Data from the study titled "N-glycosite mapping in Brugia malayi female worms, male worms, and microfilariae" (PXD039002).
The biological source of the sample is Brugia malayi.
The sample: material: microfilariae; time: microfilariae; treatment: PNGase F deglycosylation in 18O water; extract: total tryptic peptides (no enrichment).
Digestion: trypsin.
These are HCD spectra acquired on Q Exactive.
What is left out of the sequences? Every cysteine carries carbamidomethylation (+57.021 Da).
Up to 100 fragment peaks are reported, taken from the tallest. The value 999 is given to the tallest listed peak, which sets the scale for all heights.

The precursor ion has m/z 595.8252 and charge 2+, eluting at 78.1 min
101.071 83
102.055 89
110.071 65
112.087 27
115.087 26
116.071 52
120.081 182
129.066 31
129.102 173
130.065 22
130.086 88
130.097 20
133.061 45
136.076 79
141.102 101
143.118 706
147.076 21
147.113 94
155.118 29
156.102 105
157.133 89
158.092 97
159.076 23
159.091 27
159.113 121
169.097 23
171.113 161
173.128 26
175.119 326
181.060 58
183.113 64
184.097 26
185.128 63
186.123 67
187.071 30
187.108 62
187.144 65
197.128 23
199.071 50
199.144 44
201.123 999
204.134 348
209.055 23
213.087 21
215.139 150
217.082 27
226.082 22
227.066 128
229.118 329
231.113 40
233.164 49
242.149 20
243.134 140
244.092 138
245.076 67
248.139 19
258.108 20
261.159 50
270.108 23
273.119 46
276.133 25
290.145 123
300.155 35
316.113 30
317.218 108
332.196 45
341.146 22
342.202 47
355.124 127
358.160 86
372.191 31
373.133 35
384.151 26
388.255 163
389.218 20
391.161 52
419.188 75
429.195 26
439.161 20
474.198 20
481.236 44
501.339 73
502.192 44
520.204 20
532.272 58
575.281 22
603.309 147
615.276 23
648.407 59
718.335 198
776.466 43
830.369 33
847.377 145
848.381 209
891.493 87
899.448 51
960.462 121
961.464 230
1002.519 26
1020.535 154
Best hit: GIEDQFIAIGK
Match confidence: almost certain
Modifications: none; Chemical formula: C54H87N13O17; Monoisotopic mass: 1189.6343 Da; Intensity explained: 35%; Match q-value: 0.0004; Precursor neutral mass: 1189.636 Da; Residues the ladder does not order: G1-I2
Fragment annotation:
- Q immonium, 101.071
- E immonium, 102.055
- F immonium, 120.081
- y(1)-H2O+, 129.102
- y(1)-NH3+, 130.086
- a(2)+, 143.118
- y(1)+, 147.113
- b(2)+, 171.113
- y(2)-H2O+, 186.123
- y(2)-NH3+, 187.108
- y(2)+, 204.134
- int. AIG, 242.149
- b(3)+, 300.155
- y(3)+, 317.218
- int. FIA, 332.196
- int. EDQ-H2O, 355.124
- int. IED, 358.160
- int. EDQ, 373.133
- y(4)+, 388.255
- int. QFI, 389.218
- int. DQF, 391.161
- y(5)+, 501.339
- int. EDQF, 520.204
- y(6)+, 648.407
- y(7)+, 776.466
- y(8)+, 891.493
- y(9)-H2O+, 1002.519
- y(9)+, 1020.535
Probably mixed in: DILEDAIEDR, 2+, precursor 594.79. Ions: y(1)+ 175.119, b(2)+ 229.118, y(2)+ 290.145, b(3)+ 342.202, y(3)+ 419.188, y(4)+ 532.272, y(5)+ 603.309, y(6)+ 718.335, y(7)+ 847.377, y(8)+ 960.462